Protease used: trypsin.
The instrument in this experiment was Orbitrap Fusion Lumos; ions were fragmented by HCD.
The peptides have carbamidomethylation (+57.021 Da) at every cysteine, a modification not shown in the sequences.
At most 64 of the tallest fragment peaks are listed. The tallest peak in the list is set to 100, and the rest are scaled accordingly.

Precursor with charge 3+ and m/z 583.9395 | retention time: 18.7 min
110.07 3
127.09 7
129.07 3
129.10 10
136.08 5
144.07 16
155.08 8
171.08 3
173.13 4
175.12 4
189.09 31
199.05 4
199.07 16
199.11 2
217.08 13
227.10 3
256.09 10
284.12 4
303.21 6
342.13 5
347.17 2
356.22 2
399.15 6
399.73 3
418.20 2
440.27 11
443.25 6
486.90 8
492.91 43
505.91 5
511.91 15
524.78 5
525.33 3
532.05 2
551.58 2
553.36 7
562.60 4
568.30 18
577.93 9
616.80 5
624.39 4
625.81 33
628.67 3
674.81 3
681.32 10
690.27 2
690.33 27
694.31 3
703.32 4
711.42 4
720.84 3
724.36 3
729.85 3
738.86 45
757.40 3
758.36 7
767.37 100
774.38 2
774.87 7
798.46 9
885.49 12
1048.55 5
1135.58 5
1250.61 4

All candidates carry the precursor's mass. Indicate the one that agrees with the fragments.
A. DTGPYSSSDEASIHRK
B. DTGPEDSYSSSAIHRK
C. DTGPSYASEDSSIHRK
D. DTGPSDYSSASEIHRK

The answer is B. The matched b and y ions number 9 for A, 20 for B, 7 for C and 7 for D.

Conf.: 0.99
Identified fragments:
767.37 → y14++
738.86 → y13++
492.91 → y13+++
625.81 → y11++
189.09 → a2
690.33 → y12++
568.30 → y10++
199.07 → b2-H2O
511.91 → y14+++
217.08 → b2
885.49 → y8
440.27 → y3
129.10 → y1-H2O
256.09 → b3-H2O
681.32 → y12-H2O++
798.46 → y7
577.93 → precursor-H2O+++
155.08 → internal GP
553.36 → y4
127.09 → internal GP-CO
758.36 → y14-H2O++
443.25 → y8++
399.15 → internal GPED
303.21 → y2
1048.55 → y9
524.78 → y9++
136.08 → imm. Y
616.80 → y11-H2O++
1135.58 → y10
342.13 → internal PED
711.42 → y6
624.39 → y5
1250.61 → y11
284.12 → internal GPE
227.10 → internal PE
399.73 → y7++
729.85 → y13-H2O++
110.07 → imm. H
199.11 → internal PE-CO
356.22 → y6++